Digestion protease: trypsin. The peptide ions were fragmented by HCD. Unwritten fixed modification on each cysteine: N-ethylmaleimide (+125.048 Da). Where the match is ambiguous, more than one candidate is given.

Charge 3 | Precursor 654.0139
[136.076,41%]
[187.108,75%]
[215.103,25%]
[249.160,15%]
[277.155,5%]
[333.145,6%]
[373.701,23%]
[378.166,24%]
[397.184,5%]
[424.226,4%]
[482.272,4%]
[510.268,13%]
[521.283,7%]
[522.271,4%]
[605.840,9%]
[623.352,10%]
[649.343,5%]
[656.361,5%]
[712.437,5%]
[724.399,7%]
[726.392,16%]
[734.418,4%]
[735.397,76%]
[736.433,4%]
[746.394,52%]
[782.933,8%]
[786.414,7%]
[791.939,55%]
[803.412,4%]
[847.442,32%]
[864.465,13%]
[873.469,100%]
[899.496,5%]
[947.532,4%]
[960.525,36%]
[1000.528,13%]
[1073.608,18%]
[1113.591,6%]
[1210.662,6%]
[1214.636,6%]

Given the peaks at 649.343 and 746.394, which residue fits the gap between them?
The residue matching the gap of 97.051 is proline (P), residue mass 97.053.

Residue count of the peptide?
17 residues long.

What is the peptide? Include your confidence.
DVYLGTTHLLTPQQFAR
Confidence in the match: almost certain
Other contenders: nothing close

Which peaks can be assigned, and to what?
521.283 is y4+, 649.343 is y5+, 746.394 is y6+, 373.701 is y6++, 847.442 is y7+, 424.226 is y7++, 960.525 is y8+, 1073.608 is y9+, 1210.662 is y10+, 605.840 is y10++, 735.397 is y13++, 791.939 is y14++, 873.469 is y15++, 215.103 is b2+, 378.166 is b3+, 1113.591 is b10+, 1214.636 is b11+, 726.392 is y13-H2O++, 782.933 is y14-H2O++, 864.465 is y15-H2O++, 187.108 is a2+, 249.160 is internal YL-CO, 277.155 is internal YL, 397.184 is internal GTTH, 136.076 is Imm-Y

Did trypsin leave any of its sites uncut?
No missed sites.